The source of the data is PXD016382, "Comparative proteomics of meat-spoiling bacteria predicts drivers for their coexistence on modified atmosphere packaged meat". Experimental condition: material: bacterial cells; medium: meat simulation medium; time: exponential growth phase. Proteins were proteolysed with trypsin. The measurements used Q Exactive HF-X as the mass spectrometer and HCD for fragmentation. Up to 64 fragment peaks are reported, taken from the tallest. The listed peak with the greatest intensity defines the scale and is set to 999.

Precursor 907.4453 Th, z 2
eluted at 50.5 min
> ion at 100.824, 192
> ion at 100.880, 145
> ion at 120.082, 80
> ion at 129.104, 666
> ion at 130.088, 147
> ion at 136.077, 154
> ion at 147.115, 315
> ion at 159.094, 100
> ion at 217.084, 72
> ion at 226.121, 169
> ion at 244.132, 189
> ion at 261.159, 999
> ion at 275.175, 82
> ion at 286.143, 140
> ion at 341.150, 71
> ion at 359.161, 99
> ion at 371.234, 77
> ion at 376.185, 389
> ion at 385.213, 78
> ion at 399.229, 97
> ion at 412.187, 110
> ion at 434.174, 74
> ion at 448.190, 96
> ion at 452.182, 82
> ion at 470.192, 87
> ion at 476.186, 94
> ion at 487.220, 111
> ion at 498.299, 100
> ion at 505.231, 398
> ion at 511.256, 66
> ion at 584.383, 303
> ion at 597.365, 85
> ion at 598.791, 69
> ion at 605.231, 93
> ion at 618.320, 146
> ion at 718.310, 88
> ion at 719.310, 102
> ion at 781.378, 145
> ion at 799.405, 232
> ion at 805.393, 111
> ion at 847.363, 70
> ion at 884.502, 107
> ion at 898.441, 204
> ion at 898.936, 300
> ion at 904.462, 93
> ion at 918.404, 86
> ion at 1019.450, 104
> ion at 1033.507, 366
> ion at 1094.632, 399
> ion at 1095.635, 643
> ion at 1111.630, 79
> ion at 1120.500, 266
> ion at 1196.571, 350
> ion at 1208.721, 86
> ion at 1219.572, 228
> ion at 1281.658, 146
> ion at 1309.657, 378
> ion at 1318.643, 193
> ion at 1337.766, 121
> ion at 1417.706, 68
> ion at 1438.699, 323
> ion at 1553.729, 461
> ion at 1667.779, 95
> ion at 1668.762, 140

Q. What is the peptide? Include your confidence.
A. SEGFIRDVEYIEDNK
Certainty: 99%

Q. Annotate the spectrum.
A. 261.16 [y2], 129.10 [y1-18], 1553.73 [b13], 505.23 [y4], 376.19 [y3], 1309.66 [b11], 1033.51 [b9], 1196.57 [b10], 1438.70 [b12], 147.12 [y1], 898.94 [precursor-17(2+)], 799.41 [y13(2+)], 898.44 [precursor-18(2+)], 244.13 [y2-17], 136.08 [imm Y], 130.09 [y1-17], 618.32 [y5], 1281.66 [a11], 781.38 [y6], 487.22 [y4-18], 805.39 [b7], 359.16 [y3-17], 1667.78 [b14], 904.46 [b8], 120.08 [imm F], 217.08 [b2], 598.79 [b10(2+)]
Likely also present: GDM(ox)GVEIPAENVPLVQK, charge 2, m/z 906.47; its peaks: 275.18 [y2], 476.19 [b5], 584.38 [y5], 605.23 [b6], 1094.63 [y10]